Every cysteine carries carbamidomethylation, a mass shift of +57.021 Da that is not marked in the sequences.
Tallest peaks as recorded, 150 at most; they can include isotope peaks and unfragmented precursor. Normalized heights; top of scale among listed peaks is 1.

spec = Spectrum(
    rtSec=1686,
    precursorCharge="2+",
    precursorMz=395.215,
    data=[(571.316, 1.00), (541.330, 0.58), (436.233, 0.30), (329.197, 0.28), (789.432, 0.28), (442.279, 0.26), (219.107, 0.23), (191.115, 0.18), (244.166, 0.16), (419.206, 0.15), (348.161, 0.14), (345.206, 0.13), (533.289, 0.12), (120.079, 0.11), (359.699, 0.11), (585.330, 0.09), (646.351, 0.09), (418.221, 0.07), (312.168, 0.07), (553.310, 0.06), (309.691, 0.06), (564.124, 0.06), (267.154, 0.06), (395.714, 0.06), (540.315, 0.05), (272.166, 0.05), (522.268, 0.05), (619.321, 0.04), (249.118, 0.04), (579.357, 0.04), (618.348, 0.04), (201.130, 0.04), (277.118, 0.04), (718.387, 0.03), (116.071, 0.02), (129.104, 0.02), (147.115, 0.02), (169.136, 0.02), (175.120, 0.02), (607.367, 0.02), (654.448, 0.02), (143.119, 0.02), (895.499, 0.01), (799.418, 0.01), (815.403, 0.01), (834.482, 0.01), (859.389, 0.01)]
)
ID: AFEIGPR (99%)
Elemental formula: C36H56N10O10
Intensity explained: 54%
Bond coverage: 6 of 6
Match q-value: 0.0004
Ion assignments: y1 175.120 | y2 272.166 | y3 329.197 | y4 442.279 | y5 571.316 | y6 718.387 | y6++ 359.699 | b2 219.107 | b3 348.161 | y3-NH3 312.168 | y5-H2O 553.310 | a2 191.115 | precursor 789.432 | int FE 277.118 | F immonium 120.079

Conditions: The digestion used trypsin.